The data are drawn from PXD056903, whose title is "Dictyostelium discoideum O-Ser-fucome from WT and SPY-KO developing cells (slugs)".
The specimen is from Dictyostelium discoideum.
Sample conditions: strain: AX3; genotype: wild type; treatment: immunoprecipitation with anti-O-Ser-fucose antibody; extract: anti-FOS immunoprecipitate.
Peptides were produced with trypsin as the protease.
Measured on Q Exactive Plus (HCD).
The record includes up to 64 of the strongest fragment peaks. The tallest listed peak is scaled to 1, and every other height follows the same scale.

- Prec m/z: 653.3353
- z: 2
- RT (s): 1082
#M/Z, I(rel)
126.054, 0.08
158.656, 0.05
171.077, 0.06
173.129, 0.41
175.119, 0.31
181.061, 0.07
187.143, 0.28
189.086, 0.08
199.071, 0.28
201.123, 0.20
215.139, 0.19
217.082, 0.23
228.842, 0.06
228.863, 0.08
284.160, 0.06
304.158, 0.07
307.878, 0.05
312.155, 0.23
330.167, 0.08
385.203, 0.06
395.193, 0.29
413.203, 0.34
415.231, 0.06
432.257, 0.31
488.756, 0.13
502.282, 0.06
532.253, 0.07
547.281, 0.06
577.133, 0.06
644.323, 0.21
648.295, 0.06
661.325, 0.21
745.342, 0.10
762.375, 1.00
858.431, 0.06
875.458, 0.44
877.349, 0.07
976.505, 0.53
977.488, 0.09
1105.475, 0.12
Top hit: ESITITNDKER
Estimated probability: 99%
Modifications: none; Calculated mass: 1304.6572 Da; Matched intensity: 81%; Cleavages seen: 9 of 10; From protein: Luminal-binding protein 2 (bip2, Q8T869); Location: 525-535; Species: Dictyostelium discoideum; Observed mass: 1304.656 Da; Stretches of unproven order: E1-S2
Assigned peaks:
mz,ion
173.13,internal SI-CO
175.12,y1
187.14,internal IT-CO
189.09,a2
199.07,b2-H2O
201.12,internal SI
215.14,internal IT
217.08,b2
304.16,y2
312.16,b3-H2O
330.17,b3
413.20,b4-H2O
415.23,y3-NH3
432.26,y3
488.76,y8++
547.28,y4
644.32,precursor-H2O++
661.33,y5
745.34,y6-NH3
762.38,y6
858.43,y7-NH3
875.46,y7
976.51,y8